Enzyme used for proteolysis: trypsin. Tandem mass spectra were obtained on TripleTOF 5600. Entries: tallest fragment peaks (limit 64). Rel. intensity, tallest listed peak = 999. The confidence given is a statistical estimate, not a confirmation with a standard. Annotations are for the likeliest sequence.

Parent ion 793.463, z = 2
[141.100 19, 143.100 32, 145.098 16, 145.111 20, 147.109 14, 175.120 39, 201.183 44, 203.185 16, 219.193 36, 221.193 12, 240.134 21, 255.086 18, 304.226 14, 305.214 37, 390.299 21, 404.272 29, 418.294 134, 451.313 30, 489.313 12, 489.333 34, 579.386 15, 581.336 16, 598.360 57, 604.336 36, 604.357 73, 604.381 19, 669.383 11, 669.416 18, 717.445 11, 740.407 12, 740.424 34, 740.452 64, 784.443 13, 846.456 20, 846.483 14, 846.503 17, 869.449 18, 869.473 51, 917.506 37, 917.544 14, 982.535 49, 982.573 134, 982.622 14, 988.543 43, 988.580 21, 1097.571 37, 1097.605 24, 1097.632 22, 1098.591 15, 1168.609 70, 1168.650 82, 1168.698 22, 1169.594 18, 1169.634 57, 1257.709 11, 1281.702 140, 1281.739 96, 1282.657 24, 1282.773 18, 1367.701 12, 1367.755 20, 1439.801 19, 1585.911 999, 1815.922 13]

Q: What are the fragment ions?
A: y1 175.12, y6 598.36, y7 669.42, y8 740.45, y9 869.47, y10 982.57, y11 1097.61, y12 1168.65, b1 418.29, b2 489.33, b3 604.36, b4 717.45, b5 846.48, b7 988.58, y6-NH3 581.34, a1 390.30, int AAP 240.13, whole tag 305.21

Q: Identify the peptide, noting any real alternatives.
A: [+304.2054]-LADLEAAPAALAR (99%)

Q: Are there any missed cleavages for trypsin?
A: None.